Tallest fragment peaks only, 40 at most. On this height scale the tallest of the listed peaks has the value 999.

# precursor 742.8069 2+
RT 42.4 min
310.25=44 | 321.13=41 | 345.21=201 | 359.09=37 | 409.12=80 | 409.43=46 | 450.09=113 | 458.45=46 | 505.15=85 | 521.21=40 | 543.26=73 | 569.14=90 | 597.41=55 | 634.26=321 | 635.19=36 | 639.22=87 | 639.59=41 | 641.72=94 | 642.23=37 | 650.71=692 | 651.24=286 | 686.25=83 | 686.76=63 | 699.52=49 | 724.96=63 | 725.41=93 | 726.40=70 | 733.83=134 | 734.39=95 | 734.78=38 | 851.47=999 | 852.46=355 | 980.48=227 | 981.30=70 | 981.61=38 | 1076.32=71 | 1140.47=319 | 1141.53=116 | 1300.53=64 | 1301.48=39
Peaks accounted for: 409.12: y3 +YAR | 639.22: y5 +TE | 851.47: y7 +PD | 980.48: y8 +E | 1140.47: y9 +C(cam) | 1300.53: y10 +C(cam) | 650.71: y10 2+ | 686.25: y11 2+ +A | 345.21: b3 +IAC(cam) | 505.15: b4 +C(cam) | 634.26: b5 +E | 1076.32: b9 | 521.21: y4-NH3 | 641.72: y10-H2O 2+ | 733.83: p-H2O 2+ | 635.19: b5 13C | 852.46: y7 13C | 981.30: y8 13C | 1141.53: y9 13C | 1301.48: y10 13C
Likeliest peptide: IAC(cam)C(cam)EPDTEYAR, very strong
PTMs: carbamidomethylation on C3 and carbamidomethylation on C4; Elemental formula: C60H93N17O23S2; Error: -5.3 ppm; Share of listed intensity explained: 74%; From protein: Uncharacterized protein (AB1Y20_011275, A0AB34IP37)

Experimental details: Sampled organism(s): Prymnesium parvum. Experimental condition: strain: 12B1; material: lyophilized cell pellet; extract: tryptic peptides (urea/SDS lysate). For digestion, trypsin was used. The fragmentation method was CID, and the measurements were made on Orbitrap Fusion. Fragment m/z values are accurate only to about 0.5.